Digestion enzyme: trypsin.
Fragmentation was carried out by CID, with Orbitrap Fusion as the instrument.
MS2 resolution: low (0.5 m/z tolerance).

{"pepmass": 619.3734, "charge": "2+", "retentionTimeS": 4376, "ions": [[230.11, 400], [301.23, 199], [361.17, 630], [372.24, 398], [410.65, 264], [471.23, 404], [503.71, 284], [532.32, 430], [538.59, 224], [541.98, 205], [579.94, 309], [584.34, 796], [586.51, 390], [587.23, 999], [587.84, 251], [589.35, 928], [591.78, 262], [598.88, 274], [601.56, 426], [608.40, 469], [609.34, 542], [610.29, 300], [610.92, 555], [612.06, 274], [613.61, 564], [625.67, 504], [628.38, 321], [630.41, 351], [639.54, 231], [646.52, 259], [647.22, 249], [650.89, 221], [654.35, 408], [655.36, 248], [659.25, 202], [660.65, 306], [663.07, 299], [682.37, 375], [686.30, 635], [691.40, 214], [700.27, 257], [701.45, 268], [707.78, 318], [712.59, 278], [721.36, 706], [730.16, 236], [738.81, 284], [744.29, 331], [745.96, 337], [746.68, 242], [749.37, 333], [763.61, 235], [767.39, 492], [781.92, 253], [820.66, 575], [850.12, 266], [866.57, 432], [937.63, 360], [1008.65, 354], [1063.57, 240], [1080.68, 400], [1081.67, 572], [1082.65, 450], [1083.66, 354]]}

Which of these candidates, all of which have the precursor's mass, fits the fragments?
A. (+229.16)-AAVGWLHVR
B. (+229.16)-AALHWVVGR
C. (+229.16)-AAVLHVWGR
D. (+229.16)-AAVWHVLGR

Answer: C
Ion matches (b and y): 8 for A, 7 for B, 15 for C and 9 for D.

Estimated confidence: 99%
Annotation: 301.23 = b1 | 372.24 = b2 | 471.23 = b3 | 584.34 = b4 | 654.35 = y5 | 721.36 = b5 | 767.39 = y6 | 820.66 = b6 | 866.57 = y7 | 937.63 = y8 | 1063.57 = b8